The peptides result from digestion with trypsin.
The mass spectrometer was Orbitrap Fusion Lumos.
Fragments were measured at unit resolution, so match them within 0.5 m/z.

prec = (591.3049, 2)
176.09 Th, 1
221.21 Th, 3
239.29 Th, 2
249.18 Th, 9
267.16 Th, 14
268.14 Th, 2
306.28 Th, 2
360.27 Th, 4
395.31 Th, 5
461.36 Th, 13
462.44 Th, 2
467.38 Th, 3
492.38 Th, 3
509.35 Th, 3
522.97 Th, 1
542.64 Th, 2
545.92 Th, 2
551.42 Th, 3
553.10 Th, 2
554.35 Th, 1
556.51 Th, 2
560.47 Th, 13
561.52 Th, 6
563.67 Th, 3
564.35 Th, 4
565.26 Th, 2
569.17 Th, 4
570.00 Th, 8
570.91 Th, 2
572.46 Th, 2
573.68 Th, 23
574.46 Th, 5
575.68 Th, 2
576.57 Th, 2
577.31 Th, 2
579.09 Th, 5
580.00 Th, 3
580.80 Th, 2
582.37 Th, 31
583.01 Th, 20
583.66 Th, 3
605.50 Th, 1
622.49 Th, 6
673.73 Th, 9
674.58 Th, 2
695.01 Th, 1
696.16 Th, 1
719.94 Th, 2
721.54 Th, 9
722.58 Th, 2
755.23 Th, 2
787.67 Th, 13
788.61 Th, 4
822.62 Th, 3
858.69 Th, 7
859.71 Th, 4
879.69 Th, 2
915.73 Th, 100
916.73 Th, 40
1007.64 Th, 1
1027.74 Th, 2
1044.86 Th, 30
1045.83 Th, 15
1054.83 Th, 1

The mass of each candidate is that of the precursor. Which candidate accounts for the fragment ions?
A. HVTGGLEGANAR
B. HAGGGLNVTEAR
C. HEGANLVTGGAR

Option C, HEGANLVTGGAR. Match counts for b and y ions: 8 for A, 6 for B and 17 for C.

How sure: 99%
Marked peaks: 239.29 [a2]; 249.18 [b2-H2O]; 267.16 [b2]; 306.28 [b3-H2O]; 360.27 [y4]; 395.31 [b4]; 461.36 [y5]; 462.44 [y5 13C]; 492.38 [b5-NH3]; 509.35 [b5]; 560.47 [y6]; 561.52 [y6 13C]; 582.37 [precursor-H2O++]; 622.49 [b6]; 673.73 [y7]; 674.58 [y7 13C]; 721.54 [b7]; 722.58 [b7 13C]; 787.67 [y8]; 788.61 [y8 13C]; 822.62 [b8]; 858.69 [y9]; 859.71 [y9 13C]; 915.73 [y10]; 916.73 [y10 13C]; 1044.86 [y11]; 1045.83 [y11 13C]